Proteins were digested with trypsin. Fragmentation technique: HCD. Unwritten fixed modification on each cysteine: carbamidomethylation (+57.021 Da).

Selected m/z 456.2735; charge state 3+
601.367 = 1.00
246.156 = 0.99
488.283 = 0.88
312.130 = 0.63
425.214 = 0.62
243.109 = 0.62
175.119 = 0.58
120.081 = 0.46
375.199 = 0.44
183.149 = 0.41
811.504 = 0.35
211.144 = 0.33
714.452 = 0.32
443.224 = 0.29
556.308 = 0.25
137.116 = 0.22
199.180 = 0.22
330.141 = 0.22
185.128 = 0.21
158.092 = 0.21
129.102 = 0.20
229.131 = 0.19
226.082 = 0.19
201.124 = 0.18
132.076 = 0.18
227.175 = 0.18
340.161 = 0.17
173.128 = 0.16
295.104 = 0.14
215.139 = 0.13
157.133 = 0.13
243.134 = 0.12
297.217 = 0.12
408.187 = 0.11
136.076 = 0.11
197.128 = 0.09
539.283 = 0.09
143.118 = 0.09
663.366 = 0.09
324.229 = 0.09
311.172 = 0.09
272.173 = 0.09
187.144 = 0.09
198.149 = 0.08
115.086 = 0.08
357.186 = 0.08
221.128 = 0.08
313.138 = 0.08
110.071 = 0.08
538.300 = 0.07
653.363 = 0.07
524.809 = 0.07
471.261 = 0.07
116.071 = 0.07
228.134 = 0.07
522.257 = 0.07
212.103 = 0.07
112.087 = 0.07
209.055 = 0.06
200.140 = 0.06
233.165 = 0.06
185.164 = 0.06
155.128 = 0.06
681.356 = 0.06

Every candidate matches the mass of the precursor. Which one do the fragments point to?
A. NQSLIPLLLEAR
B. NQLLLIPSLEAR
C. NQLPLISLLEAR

A = NQSLIPLLLEAR. Matched b and y fragment ions: 12 for A, 5 for B and 6 for C.

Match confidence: firm, 99%
Assigned peaks:
  112.09 imm R-NH3
  158.09 y1-NH3
  173.13 int. SL-CO
  175.12 y1
  183.15 int. IP-CO
  199.18 int. LI-CO
  201.12 int. SL
  211.14 int. IP
  215.14 int. LE-CO
  226.08 b2-NH3
  227.18 int. LI
  229.13 y2-NH3
  243.11 b2
  243.13 int. LE
  246.16 y2
  312.13 b3-H2O
  324.23 int. LIP
  330.14 b3
  357.19 y3-H2O
  375.20 y3
  425.21 b4-H2O
  443.22 b4
  488.28 y4
  538.30 b5-H2O
  539.28 b5-NH3
  556.31 b5
  601.37 y5
  653.36 b6
  714.45 y6
  811.50 y7